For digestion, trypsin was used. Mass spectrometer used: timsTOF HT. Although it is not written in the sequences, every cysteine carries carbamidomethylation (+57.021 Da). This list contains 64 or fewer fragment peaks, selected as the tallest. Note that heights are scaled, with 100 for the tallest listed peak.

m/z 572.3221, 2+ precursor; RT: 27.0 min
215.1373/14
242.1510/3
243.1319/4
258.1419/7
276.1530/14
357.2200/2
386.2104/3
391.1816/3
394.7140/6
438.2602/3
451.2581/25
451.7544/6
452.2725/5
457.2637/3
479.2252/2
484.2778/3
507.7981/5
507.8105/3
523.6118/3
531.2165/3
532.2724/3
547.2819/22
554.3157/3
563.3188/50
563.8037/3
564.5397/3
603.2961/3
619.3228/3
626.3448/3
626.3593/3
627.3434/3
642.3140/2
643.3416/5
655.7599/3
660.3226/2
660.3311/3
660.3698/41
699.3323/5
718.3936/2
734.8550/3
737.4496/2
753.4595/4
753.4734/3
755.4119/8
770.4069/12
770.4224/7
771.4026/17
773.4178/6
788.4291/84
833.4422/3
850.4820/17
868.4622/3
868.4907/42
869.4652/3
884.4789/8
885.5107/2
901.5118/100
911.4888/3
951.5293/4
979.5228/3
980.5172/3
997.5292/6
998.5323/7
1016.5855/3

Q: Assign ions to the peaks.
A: 276.1530 -> y2; 391.1816 -> y3; 547.2819 -> y4; 660.3698 -> y5; 788.4291 -> y6; 394.7140 -> y6^2; 901.5118 -> y7; 451.2581 -> y7^2; 507.7981 -> y8^2; 243.1319 -> b2; 484.2778 -> b4; 753.4595 -> b6; 868.4907 -> b7; 997.5292 -> b8; 258.1419 -> y2-18; 643.3416 -> y5-17; 770.4224 -> y6-18; 771.4026 -> y6-17; 386.2104 -> y6-17^2; 884.4789 -> y7-17; 850.4820 -> b7-18; 979.5228 -> b8-18; 980.5172 -> b8-17; 215.1373 -> a2; 563.3188 -> precursor-18^2; 563.8037 -> precursor-17^2; 242.1510 -> internal-IQ; 998.5323 -> b8 13C

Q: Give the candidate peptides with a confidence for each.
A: EIIQIRDEK (firm)

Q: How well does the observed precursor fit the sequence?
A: That is an error of +0.1 ppm, since the calculated m/z is 572.3220.